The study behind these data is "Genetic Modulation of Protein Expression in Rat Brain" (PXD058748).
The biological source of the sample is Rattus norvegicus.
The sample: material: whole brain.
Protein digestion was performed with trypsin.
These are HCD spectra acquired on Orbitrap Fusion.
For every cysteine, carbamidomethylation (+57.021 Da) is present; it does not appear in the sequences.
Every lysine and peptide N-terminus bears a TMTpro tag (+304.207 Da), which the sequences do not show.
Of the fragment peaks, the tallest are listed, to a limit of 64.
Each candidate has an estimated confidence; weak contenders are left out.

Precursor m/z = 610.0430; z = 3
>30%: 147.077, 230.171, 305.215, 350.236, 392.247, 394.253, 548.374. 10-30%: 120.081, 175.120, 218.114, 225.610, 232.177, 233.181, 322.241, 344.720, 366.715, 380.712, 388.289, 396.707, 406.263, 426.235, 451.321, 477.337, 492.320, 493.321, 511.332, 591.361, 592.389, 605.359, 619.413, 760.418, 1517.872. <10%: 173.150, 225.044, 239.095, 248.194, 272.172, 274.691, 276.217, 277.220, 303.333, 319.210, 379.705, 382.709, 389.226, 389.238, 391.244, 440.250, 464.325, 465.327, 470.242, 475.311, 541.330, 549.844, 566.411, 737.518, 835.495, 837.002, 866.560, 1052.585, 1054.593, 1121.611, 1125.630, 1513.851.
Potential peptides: {"KETNQAPK": 0.99}
Modifications: only the fixed ones; Elemental formula: C62[13C]21H141N15[15N]6O23; Monoisotopic mass: 1827.1036 Da; Explained intensity: 23%; Backbone bonds with an ion: 6 of 7; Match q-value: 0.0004; From protein: Leucine-rich repeat-containing protein 59 (Lrrc59, Q5RJR8); Protein's organism: Rattus norvegicus; Neutral mass: 1827.107 Da
Identified fragments: 274.69 = y2^2; 305.22 = whole tag; 451.32 = y1; 541.33 = b4^2; 548.37 = y2; 605.36 = b5^2; 619.41 = y3; 737.52 = b1; 866.56 = b2